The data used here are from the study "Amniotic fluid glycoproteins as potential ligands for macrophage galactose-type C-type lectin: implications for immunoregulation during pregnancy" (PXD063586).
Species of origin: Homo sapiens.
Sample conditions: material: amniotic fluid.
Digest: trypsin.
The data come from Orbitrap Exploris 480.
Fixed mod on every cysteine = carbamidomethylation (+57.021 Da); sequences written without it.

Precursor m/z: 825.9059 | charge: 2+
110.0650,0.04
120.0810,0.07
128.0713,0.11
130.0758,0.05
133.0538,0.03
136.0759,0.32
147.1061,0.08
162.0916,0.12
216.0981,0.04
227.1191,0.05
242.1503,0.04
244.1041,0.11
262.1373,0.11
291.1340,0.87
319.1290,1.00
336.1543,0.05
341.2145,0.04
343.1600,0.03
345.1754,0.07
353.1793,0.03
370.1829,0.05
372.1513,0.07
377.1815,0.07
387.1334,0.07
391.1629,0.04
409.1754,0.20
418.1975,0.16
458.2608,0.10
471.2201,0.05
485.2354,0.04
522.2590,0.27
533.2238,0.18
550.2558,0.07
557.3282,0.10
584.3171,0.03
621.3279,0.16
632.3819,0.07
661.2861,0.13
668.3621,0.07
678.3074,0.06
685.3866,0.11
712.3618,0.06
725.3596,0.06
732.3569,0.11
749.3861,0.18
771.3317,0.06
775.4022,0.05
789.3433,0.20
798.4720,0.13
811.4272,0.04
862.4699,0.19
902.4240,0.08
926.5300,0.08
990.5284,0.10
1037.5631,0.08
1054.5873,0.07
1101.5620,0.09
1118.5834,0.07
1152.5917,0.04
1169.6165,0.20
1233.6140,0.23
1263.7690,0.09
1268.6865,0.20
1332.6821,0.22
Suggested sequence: [+26.0157]-YEVDQQIQVLM[+15.9949]DK, 0.90
Monoisotopic mass: 1649.7971 Da
Matched intensity: 80%
Source protein: Apolipoprotein B-100 (APOB, P04114)
Annotation: {"Y immonium": 136.08, "a1+": 162.09, "internal QI": 242.15, "y2+": 262.14, "a2+": 291.13, "b2+": 319.13, "internal VDQ": 343.16, "y3-CH4SO+": 345.18, "internal DQQ": 372.15, "y3-H2O+": 391.16, "y3+": 409.18, "b3+": 418.20, "y4-CH4SO+": 458.26, "internal VDQQ": 471.22, "internal DQQI": 485.24, "y4+": 522.26, "b4+": 533.22, "y5-CH4SO+": 557.33, "y5+": 621.33, "b5+": 661.29, "y6-CH4SO+": 685.39, "y6-NH3+": 732.36, "y6+": 749.39, "b6-H2O+": 771.33, "b6+": 789.34, "y7-CH4SO+": 798.47, "y7+": 862.47, "b7+": 902.42, "y8-CH4SO+": 926.53, "y8+": 990.53, "y9-CH4SO+": 1054.59, "y9-NH3+": 1101.56, "y9+": 1118.58, "y10-CH4SO+": 1169.62, "y10+": 1233.61, "y11-CH4SO+": 1268.69, "y11+": 1332.68}